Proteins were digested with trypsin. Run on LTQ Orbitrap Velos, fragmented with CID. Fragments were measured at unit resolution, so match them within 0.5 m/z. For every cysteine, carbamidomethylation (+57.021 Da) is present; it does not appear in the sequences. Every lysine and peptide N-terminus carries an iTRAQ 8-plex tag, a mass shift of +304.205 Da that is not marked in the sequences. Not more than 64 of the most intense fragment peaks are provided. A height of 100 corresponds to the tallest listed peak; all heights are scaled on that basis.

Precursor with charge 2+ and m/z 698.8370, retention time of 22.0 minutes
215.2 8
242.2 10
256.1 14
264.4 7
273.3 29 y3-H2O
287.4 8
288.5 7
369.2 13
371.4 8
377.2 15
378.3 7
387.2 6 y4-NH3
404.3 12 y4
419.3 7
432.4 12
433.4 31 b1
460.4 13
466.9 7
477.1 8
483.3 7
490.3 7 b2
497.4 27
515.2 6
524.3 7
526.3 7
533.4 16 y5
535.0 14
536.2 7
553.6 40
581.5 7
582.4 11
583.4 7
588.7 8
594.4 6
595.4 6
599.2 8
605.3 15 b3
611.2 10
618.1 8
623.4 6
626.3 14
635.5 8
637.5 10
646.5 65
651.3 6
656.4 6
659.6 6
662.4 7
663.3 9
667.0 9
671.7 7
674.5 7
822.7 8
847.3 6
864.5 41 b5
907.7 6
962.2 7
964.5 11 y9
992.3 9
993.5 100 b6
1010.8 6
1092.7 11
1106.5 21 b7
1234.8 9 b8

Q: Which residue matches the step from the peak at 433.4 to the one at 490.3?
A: Here the gap is 56.9, a match for glycine (G) with its residue mass of 57.0.

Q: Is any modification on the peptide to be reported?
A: Nope.

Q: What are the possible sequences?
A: QGDCVELQGS
How sure: 0.99

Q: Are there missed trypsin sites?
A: No missed sites.

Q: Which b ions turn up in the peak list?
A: b1, b2, b3, b5, b6, b7 and b8.